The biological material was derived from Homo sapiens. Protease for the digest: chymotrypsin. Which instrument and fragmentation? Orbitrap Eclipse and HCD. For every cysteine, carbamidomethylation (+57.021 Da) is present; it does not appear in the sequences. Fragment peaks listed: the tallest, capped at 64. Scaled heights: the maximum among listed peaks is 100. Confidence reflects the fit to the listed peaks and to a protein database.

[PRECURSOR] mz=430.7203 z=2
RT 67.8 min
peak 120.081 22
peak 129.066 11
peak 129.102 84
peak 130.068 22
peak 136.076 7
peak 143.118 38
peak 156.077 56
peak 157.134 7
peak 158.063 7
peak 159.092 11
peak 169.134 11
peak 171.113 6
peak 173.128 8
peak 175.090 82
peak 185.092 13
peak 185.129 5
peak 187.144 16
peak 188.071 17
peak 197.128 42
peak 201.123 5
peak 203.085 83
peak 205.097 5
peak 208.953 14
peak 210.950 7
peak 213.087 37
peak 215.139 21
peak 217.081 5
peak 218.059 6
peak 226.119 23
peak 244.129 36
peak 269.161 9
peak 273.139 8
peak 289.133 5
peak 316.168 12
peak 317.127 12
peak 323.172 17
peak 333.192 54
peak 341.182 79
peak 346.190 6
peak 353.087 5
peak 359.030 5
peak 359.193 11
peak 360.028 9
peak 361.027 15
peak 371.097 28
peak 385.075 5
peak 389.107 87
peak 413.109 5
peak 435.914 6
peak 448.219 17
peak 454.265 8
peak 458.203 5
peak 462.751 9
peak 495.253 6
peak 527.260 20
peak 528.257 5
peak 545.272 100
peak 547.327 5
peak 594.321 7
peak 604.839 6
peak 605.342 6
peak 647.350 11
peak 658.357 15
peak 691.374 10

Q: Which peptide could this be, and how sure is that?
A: MAIPDKW
Estimated probability: 95%

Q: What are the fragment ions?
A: {"y1 +W": 205.097, "y2 +K": 333.192, "y3 +D": 448.219, "y4 +P": 545.272, "y4²⁺": 273.139, "y5 +I": 658.357, "b2 +MA": 203.085, "b3 +I": 316.168, "y4-H2O": 527.260, "a2": 175.090, "internal-PDK": 341.182, "internal-IPDK": 454.265, "Imm-W": 159.092}